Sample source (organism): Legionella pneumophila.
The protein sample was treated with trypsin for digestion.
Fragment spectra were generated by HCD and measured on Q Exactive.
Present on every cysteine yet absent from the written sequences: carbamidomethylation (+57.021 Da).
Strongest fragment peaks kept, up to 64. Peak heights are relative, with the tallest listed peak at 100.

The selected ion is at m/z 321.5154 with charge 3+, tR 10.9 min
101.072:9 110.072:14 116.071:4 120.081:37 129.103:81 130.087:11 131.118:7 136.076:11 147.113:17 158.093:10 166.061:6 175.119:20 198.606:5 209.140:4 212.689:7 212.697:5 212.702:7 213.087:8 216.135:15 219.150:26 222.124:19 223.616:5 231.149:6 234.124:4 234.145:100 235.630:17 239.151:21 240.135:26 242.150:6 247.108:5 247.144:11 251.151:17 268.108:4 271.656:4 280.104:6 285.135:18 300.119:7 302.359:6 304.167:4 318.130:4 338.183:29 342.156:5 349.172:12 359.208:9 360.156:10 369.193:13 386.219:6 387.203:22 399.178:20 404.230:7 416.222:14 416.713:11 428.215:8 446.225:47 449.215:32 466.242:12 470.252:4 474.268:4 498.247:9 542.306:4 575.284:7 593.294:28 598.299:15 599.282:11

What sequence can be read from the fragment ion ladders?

Neutral precursor mass: 961.524 Da, from m/z 321.5154 at charge 3+.

Series: y; read from: C-terminus; start: water plus a proton (19.018):
y1 147.113: +128.095 = K
y2 234.145: +87.032 = S
y3 349.172: +115.027 = D
y4 446.225: +97.053 = P
y5 593.294: +147.069 = F
Whole peptide (MH+) minus the last y ion: 369.24 = residues not identified by this step

Putting the steps together: [369.24]FPDSK. This is not a full sequence.

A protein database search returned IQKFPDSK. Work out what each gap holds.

The gap of 369.24 is IQK, calculated 369.238.
Total: 961.523 Da calculated, 961.524 Da from the precursor.

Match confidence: confident, 99%
Ions assigned: {"147.113": "y1", "234.145": "y2", "349.172": "y3", "446.225": "y4", "223.616": "y4++", "593.294": "y5", "242.150": "b2", "129.103": "y1-H2O", "130.087": "y1-NH3", "216.135": "y2-H2O", "428.215": "y4-H2O", "575.284": "y5-H2O", "416.222": "y7-H2O++", "416.713": "y7-NH3++", "300.119": "PDS internal", "360.156": "FPD internal", "404.230": "QKF internal", "101.072": "imm Q", "120.081": "imm F"}